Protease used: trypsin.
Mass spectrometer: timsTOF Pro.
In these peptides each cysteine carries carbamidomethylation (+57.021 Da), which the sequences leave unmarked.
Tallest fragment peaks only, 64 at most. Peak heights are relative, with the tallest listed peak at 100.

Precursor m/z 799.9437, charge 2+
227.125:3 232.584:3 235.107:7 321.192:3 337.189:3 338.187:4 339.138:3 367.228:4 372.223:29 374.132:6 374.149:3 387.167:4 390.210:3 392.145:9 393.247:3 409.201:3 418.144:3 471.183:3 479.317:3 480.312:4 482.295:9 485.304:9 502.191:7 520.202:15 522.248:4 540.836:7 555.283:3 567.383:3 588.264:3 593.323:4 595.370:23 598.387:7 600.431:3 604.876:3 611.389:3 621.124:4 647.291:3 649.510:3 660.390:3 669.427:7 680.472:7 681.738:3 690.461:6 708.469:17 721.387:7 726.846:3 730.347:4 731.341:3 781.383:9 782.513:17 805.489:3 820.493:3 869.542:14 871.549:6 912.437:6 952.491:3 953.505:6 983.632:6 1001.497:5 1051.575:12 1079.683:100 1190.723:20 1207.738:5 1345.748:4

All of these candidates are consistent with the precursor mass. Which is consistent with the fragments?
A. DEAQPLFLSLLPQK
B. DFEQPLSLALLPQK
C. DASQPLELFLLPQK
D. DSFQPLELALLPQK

B

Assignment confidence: 99%
Peaks accounted for: [(1079.683, "y10"), (372.223, "y3"), (595.370, "y11-H2O(2+)"), (1190.723, "y11-NH3"), (782.513, "y7"), (520.202, "b4"), (869.542, "y8"), (392.145, "b3"), (482.295, "int. PLSLA"), (485.304, "y4"), (502.191, "b4-H2O"), (598.387, "y5"), (669.427, "y6"), (235.107, "a2"), (374.132, "b3-H2O"), (912.437, "b8-H2O"), (1207.738, "y11"), (1001.497, "b9"), (730.347, "b6"), (660.390, "y12-NH3(2+)")]